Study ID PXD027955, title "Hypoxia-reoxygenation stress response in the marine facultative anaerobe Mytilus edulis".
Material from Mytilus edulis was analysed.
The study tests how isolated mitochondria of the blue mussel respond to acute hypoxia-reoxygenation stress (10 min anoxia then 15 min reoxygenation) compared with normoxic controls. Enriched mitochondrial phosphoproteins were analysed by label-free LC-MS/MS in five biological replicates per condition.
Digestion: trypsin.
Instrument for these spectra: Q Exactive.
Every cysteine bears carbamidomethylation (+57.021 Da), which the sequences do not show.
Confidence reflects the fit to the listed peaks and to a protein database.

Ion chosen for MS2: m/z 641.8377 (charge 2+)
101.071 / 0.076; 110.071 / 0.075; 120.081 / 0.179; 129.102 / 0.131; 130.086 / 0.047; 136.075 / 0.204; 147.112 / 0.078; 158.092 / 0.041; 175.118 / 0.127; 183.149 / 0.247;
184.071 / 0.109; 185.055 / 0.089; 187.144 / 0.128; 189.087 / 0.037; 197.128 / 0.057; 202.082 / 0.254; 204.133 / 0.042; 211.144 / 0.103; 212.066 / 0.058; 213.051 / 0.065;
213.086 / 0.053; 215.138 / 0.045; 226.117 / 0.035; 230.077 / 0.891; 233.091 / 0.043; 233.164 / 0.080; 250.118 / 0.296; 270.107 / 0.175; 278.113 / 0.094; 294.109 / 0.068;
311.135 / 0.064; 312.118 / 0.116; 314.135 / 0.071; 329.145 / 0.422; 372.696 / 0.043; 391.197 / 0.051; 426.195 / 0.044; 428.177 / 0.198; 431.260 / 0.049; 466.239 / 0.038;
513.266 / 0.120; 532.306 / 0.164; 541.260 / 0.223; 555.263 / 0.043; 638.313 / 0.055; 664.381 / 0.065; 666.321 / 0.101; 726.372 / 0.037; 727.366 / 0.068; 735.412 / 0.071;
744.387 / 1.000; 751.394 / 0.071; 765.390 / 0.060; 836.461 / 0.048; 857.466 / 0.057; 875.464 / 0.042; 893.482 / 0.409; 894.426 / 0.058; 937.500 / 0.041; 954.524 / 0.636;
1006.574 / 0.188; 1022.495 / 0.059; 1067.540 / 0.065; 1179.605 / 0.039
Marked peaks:
147.112 y1
204.133 y2
431.260 y4
532.306 y5
744.387 y7
372.696 y7++
857.466 y8
954.524 y9
230.077 b2
329.145 b3
426.195 b4
129.102 y1-H2O
130.086 y1-NH3
726.372 y7-H2O
727.366 y7-NH3
937.500 y9-NH3
212.066 b2-H2O
213.051 b2-NH3
311.135 b3-H2O
312.118 b3-NH3
202.082 a2
183.149 int(PI-CO)
197.128 int(VP)
211.144 int(PI)
213.086 int(PD)
314.135 int(PDT)
428.177 int(PDTN)
541.260 int(PDTNI)
638.313 int(PIPDTN)
First choice: NDVPIPDTNIGK, high
PTMs: none
Error: +3.4 ppm
Share of listed intensity explained: 61%
Backbone bonds with an ion: 8 of 11
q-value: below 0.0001
Precursor neutral mass: 1281.661 Da